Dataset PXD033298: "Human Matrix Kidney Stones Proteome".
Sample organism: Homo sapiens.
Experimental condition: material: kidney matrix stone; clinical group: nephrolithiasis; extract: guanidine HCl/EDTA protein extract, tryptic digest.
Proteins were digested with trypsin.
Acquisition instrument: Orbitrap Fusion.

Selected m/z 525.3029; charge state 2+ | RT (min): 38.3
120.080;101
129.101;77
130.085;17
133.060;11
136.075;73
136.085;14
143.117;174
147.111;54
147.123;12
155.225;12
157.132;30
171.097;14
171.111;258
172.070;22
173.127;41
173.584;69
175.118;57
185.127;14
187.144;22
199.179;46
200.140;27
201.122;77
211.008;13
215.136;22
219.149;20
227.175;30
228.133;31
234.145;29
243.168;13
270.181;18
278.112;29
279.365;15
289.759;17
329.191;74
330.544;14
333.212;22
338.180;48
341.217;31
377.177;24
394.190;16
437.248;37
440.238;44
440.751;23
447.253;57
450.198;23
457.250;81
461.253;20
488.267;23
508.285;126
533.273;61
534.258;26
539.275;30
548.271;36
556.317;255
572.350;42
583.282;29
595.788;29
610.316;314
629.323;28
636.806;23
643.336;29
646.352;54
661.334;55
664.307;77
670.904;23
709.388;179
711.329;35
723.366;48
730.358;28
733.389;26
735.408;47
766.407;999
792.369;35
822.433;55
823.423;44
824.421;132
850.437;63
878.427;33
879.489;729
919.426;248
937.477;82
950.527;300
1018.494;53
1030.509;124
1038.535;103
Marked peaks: 129.10 is y1-H2O | 130.09 is y1-NH3 | 136.08 is immonium Y | 143.12 is a2 | 147.11 is y1 | 157.13 is int(AL-CO) | 171.11 is b2 | 185.13 is int(AL) | 234.15 is y2 | 270.18 is int(LGV) | 278.11 is int(YN) | 333.21 is y3 | 341.22 is b4 | 377.18 is int(VYN) | 447.25 is y4 | 610.32 is y5 | 709.39 is y6 | 766.41 is y7 | 879.49 is y8 | 950.53 is y9
Suggested sequence: VALGVYNVSK
Certainty: 99%
Modifications: none
Molecular formula: C48H80N12O14
Backbone bonds with an ion: 9 of 9
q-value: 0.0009
Protein: Dehydrogenase/reductase SDR family member 2, mitochondrial (DHRS2, Q13268)
Location: 180-189
Species: Homo sapiens
Measured neutral mass: 1048.591 Da
Cleavage: one end was not made by the enzyme
Stretches of unproven order: none